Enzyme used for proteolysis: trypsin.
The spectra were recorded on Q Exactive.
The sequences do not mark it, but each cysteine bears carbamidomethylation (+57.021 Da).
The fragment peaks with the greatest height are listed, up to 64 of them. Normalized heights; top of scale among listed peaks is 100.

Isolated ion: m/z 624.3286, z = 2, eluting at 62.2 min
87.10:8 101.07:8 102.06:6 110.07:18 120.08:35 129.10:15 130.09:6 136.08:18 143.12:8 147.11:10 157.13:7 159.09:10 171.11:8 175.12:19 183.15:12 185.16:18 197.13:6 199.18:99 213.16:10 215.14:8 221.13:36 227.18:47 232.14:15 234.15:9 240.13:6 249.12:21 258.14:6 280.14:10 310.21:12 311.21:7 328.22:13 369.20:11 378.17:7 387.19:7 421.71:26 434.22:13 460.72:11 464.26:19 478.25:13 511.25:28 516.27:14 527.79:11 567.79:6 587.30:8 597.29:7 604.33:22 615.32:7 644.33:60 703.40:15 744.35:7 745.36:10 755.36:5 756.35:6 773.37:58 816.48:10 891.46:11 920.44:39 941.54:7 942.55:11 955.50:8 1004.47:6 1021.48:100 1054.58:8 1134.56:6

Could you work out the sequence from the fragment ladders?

The precursor at m/z 624.3286, charge 2+, has a neutral mass of 1246.643 Da.

y-ion series, C-terminus onward, starting at 19.018 (water plus a proton):
y1 175.12: +156.10 = R
y2 232.14: +57.02 = G
y3 369.20: +137.06 = H
y4 516.27: +147.07 = F
y5 587.30: +71.03 = A
y6 644.33: +57.03 = G
y7 773.37: +129.04 = E
y8 920.44: +147.07 = F
y9 1021.48: +101.04 = T
y10 1134.56: +113.08 = L/I
How far from the last y ion to MH+? 113.09 = L/I

Take a proton (1.007) as the start and read the b series from the N-terminus:
b2 227.18: +226.17 = maybe L/I + L/I
b3 328.22: +101.04 = T
b5 604.33: +276.11 = a gap that may be E + F (this step gives no order)

The peptide comes out as LITFEGAFHGR, calculated mass 1246.646 Da. The masses do not tell L from I, so that choice is not read from the ladders.

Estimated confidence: very high, 99%
Matched peaks: {"175.12": "y1", "232.14": "y2", "369.20": "y3", "516.27": "y4", "587.30": "y5", "644.33": "y6", "773.37": "y7", "387.19": "y7^2+", "920.44": "y8", "460.72": "y8^2+", "1021.48": "y9", "511.25": "y9^2+", "1134.56": "y10", "567.79": "y10^2+", "227.18": "b2", "328.22": "b3", "604.33": "b5", "755.36": "y7-H2O", "756.35": "y7-NH3", "310.21": "b3-H2O", "199.18": "a2", "615.32": "prec-H2O^2+", "197.13": "IT-H2O internal", "215.14": "IT internal", "221.13": "TF-CO internal", "249.12": "TF internal", "102.06": "imm. E", "110.07": "imm. H", "120.08": "imm. F"}